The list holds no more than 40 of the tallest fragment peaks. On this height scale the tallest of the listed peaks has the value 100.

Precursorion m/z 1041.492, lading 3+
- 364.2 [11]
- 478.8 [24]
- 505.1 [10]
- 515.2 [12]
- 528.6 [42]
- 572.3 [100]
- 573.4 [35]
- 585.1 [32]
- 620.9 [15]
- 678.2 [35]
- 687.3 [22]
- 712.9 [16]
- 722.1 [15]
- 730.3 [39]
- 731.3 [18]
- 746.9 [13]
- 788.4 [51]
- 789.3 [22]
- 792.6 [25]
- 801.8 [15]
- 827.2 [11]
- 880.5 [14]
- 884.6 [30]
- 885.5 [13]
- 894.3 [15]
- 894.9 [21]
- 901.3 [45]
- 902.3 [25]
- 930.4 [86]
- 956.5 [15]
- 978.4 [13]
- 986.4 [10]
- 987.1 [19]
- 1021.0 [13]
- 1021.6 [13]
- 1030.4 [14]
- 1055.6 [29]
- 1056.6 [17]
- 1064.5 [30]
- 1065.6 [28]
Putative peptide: LLHHNDPEVLADSC[+57.0215]WAISYLTDGPNER
Confidence in the match: very strong, 99%
Molecular formula: C136H204N38O45S | Intensity explained: 74% | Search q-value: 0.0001 | Source protein: Importin subunit alpha-1 (Kpna2, P52293) | Measured neutral mass: 3121.454 Da
Explained peaks:
- 364.2 [11] = b(3)
- 478.8 [24] = b(8)²⁺
- 505.1 [10] = none
- 515.2 [12] = y(4)
- 528.6 [42] = b(9)²⁺
- 572.3 [100] = y(5)
- 573.4 [35] = y(5) isotope
- 585.1 [32] = b(10)²⁺
- 620.9 [15] = none
- 678.2 [35] = b(12)²⁺
- 687.3 [22] = y(6)
- 712.9 [16] = none
- 722.1 [15] = none
- 730.3 [39] = b(6)
- 731.3 [18] = b(6) isotope
- 746.9 [13] = none
- 788.4 [51] = y(7)
- 789.3 [22] = y(7) isotope
- 792.6 [25] = none
- 801.8 [15] = none
- 827.2 [11] = none
- 880.5 [14] = none
- 884.6 [30] = none
- 885.5 [13] = none
- 894.3 [15] = none
- 894.9 [21] = b(15)²⁺
- 901.3 [45] = y(8)
- 902.3 [25] = y(8) isotope
- 930.4 [86] = b(16)²⁺
- 956.5 [15] = b(8)
- 978.4 [13] = y(17)²⁺
- 986.4 [10] = b(17)²⁺
- 987.1 [19] = none
- 1021.0 [13] = b(18)-H2O²⁺
- 1021.6 [13] = none
- 1030.4 [14] = none
- 1055.6 [29] = b(9)
- 1056.6 [17] = b(9) isotope
- 1064.5 [30] = y(9)
- 1065.6 [28] = none

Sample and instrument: Material from Mus musculus was analysed. The digestion used trypsin. Data were collected with HCD fragmentation on Orbitrap Eclipse. Fragment masses are of low resolution, good to about 0.5 m/z.